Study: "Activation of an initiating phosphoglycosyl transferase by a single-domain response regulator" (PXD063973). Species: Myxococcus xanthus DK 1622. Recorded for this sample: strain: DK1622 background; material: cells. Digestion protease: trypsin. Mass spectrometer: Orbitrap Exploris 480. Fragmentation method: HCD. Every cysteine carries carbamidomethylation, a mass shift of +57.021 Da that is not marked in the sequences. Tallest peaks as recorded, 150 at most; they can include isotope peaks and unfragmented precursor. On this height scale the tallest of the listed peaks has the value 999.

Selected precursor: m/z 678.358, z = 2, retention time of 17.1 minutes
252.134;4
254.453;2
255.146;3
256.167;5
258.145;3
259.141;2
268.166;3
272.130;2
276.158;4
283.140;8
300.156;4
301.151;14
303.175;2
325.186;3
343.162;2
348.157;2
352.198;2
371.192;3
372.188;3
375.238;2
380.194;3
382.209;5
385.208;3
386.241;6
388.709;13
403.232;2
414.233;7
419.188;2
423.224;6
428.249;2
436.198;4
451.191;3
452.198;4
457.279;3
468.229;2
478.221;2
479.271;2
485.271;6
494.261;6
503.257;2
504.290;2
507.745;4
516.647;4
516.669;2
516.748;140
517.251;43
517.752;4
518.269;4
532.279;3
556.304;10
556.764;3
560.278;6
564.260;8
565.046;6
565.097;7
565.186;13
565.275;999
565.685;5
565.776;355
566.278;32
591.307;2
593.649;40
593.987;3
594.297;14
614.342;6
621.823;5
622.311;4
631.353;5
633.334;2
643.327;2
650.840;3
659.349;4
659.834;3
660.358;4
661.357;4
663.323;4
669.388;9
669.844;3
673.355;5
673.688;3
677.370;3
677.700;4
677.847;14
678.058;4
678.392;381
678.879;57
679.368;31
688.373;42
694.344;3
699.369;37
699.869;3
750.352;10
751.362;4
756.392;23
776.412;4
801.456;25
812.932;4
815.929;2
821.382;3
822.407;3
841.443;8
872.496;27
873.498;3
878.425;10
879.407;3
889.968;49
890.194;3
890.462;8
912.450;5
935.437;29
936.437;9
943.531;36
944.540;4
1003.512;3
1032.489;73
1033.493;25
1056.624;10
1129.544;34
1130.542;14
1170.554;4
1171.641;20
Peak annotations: PPG internal 252.134; ASV internal 258.145; y2-NH3 259.141; PGGA internal 283.140; PPGGA internal 380.194; y3 436.198; y10-H2O++ 507.745; y10++ 516.748; y10++ M+1 517.251; y10++ M+2 517.752; y11-NH3++ 556.764; y4 564.260; y11++ 565.275; y11++ M+1 565.776; y11++ M+2 566.278; y12++ 621.823; y5 663.323; precursor-NH3++ 669.844; y6 750.352; y6 M+1 751.362; y9 935.437; y9 M+1 936.437; y10 1032.489; y10 M+1 1033.493; y11 1129.544; y11 M+1 1130.542
Candidate: LLPPGGASVQCTR (fairly confident)
Modifications: only the fixed ones
Theoretical neutral mass: 1354.7027 Da
Matched intensity: 61%
Bond coverage: 8 of 12
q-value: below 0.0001
Protein match: Zinc finger/thioredoxin putative domain-containing protein (MXAN_3468, Q1D6Q8)
Residues: 18-30
Neutral mass: 1354.701 Da
Order taken from the database: G5-A7, C11-R13